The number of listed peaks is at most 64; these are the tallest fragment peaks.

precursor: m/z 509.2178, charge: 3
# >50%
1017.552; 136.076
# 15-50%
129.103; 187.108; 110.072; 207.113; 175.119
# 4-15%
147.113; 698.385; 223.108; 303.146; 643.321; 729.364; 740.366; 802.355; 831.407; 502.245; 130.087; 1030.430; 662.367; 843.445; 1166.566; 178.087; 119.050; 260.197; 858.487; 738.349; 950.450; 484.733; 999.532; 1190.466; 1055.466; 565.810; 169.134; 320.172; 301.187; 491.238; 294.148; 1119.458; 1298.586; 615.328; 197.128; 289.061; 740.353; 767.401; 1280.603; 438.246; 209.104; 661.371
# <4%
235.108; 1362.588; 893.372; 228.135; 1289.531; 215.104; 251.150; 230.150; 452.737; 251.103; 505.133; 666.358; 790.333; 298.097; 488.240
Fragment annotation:
mz,ion
110.072,imm(H)
129.103,y(1)-18
130.087,y(1)-17
136.076,imm(Y)
147.113,y(1)
223.108,a(2)
230.150,y(2)-64
251.103,b(2)
294.148,y(2)
301.187,y(3)-64
438.246,y(4)-64
452.737,y(8)-64^2
484.733,y(8)^2
502.245,y(4)
505.133,int C(triox)HTD
615.328,y(5)
666.358,y(6)-64
767.401,y(7)-64
831.407,y(7)
950.450,y(8)-18
1055.466,y(9)-64
1119.458,y(9)
1298.586,y(12)-64
1362.588,y(12)
Leading candidate: YSGVC(triox)HTDLHAM(ox)K
Chance of being right: 75%
Neutral mass: 1524.632 Da

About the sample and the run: Material from Sordaria macrospora was analysed. The protease used was trypsin. The peptides were measured on Q Exactive HF. Multiply charged fragments may be listed at their singly charged m/z, since the data were charge-deconvoluted.